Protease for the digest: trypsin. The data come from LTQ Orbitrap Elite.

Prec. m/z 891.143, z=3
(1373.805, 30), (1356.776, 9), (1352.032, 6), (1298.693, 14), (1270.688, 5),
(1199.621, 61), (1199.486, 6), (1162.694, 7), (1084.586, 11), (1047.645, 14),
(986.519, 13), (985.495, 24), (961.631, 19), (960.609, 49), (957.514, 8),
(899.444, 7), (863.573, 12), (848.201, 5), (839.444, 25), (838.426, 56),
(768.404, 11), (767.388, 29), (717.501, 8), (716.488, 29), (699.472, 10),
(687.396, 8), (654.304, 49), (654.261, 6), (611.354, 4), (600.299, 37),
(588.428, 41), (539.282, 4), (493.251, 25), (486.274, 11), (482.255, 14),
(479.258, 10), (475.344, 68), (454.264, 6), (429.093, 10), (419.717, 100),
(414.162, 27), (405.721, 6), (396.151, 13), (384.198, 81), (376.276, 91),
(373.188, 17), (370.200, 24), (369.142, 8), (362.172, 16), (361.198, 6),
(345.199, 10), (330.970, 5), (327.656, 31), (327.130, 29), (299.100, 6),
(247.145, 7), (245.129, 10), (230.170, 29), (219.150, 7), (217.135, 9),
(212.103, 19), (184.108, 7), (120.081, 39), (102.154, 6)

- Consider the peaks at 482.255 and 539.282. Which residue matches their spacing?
  A difference of 57.027 is observed; it matches glycine (G), residue mass 57.021.

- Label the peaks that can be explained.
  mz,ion
419.717,b6^2+
376.276,y1
384.198,b5^2+
475.344,y2
838.426,b6
654.304,b4
960.609,y6
588.428,y3
120.081,imm F
600.299,b9^2+
327.656,b4^2+
716.488,y4
230.170,whole tag
327.130,int PND
767.388,b5
414.162,int PNDS
493.251,b7^2+
985.495,b7
212.103,int PN
373.188,int PFQ
362.172,int FVD
482.255,b2
1047.645,y7
486.274,int PFQI
245.129,int PF
345.199,b1
217.135,int PF-CO
247.145,int FV
184.108,int PN-CO
219.150,int FV-CO
454.264,a2
539.282,b3

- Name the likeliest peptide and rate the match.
  (tmt)-DHGDLAFVDVPNDSPFQIVK(tmt) (prob. 99%)

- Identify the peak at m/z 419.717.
  m/z 419.717 is labelled b6^2+, which refers to the first 6 residues (DHGDLA), charge 2+.

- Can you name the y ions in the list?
  y1, y2, y3, y4, y6 and y7.

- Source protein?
  Arginase-1 (Arg1, P07824), residues 49 to 68.